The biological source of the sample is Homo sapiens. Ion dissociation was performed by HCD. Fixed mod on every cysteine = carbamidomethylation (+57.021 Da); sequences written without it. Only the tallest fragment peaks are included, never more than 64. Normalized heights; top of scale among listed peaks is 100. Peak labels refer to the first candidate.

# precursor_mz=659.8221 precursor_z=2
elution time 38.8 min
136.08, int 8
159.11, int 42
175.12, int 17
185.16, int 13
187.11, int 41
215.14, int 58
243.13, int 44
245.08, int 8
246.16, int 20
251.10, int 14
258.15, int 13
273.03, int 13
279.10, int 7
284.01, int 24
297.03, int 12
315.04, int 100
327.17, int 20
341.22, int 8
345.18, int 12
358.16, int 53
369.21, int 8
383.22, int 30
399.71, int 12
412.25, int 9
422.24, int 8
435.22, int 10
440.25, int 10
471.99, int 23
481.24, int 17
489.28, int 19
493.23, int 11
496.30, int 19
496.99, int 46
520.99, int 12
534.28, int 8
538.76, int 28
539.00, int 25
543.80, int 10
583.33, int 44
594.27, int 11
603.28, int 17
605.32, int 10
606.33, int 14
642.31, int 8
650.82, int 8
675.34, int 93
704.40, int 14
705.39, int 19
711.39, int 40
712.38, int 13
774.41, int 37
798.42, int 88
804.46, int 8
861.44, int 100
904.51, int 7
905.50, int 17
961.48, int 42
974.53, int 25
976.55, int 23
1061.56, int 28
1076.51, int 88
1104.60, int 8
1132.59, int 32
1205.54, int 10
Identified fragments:
136.08	imm Y
175.12	y1
215.14	a2
243.13	b2
245.08	int. ED
246.16	y2
251.10	int. YS
279.10	int. DY
358.16	b3
383.22	y3
399.71	y7++
481.24	y8++
496.30	y4
538.76	y9++
583.33	y5
594.27	y10-H2O++
603.28	y10++
650.82	p-H2O++
711.39	y6
798.42	y7
961.48	y8
1076.51	y9
1205.54	y10
Candidate sequences:
1. LEDYSQSLHAR [very strong, 99%]
Error: -1.3 ppm; Share of listed intensity explained: 42%; Cleavages seen: 10 of 10; Protein: Oxidative stress-responsive serine-rich protein 1 (OSER1, Q9NX31); Position in protein: 234-244; Precursor neutral mass: 1317.630 Da; Order not fixed by the main ion series: none